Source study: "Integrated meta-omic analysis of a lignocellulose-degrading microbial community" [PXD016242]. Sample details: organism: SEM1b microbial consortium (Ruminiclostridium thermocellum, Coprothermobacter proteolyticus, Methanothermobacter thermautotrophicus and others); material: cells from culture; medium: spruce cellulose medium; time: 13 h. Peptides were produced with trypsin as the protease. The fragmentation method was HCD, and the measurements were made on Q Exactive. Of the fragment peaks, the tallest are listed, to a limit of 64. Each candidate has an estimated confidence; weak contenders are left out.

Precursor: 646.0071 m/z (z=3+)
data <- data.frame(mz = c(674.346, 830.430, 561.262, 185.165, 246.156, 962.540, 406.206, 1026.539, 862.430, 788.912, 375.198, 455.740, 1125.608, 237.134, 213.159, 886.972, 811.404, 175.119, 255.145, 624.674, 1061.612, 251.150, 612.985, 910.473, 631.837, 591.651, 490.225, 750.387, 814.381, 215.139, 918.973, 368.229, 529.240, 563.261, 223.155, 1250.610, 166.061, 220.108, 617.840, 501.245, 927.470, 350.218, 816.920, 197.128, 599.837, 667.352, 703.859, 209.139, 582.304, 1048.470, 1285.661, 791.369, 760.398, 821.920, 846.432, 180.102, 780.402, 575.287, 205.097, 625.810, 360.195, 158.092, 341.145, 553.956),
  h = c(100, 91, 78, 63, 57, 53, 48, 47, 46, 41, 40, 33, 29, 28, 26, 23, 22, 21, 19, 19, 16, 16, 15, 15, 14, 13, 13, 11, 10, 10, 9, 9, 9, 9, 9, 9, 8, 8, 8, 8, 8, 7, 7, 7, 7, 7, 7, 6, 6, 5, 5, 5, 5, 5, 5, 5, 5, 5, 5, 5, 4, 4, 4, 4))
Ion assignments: y_1 +R at 175.12; y_2 +A at 246.16; y_3 +E at 375.20; y_4 +D at 490.23; y_5 +A at 561.26; y_6 +L at 674.35; y_7 +H at 811.40; y_7²⁺ at 406.21; y_8 +V at 910.47; y_8²⁺ at 455.74; y_11 +PQD at 1250.61; y_11²⁺ at 625.81; y_12²⁺ +R at 703.86; y_13²⁺ +I at 760.40; y_14²⁺ +G at 788.91; y_15²⁺ +M[+15.9949] at 862.43; y_15³⁺ at 575.29; y_16²⁺ +L at 918.97; y_16³⁺ at 612.99; b_2 +VL at 213.16; b_3 +M[+15.9949] at 360.20; b_9 at 1026.54; b_10 +V at 1125.61; b_11²⁺ +H at 631.84; y_1-NH3 at 158.09; y_14-NH3²⁺ at 780.40; y_15-CH4SO²⁺ at 830.43; y_16-CH4SO²⁺ at 886.97; b_9-CH4SO at 962.54; b_10-CH4SO at 1061.61; a_2 at 185.17; precursor-CH4SO³⁺ at 624.67; internal VH-CO at 209.14; internal HL-CO at 223.16; internal VH at 237.13; internal HL at 251.15; internal PQD at 341.15; internal VHL at 350.22
Proposed peptide: VLM[+15.9949]GIRPQDVHLADEAR (prob. 99%)
Modifications: oxidation on M3
Elemental formula: C82H138N26O26S
Calculated monoisotopic mass: 1934.9996 Da
Share of listed intensity explained: 83%
Bond coverage: 14 of 16
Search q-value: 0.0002
Source protein: Sugar-binding transport ATP-binding protein (COPRO5265_0369, B5Y7I8)
Precursor neutral mass: 1934.999 Da
Order taken from the database: P7-D9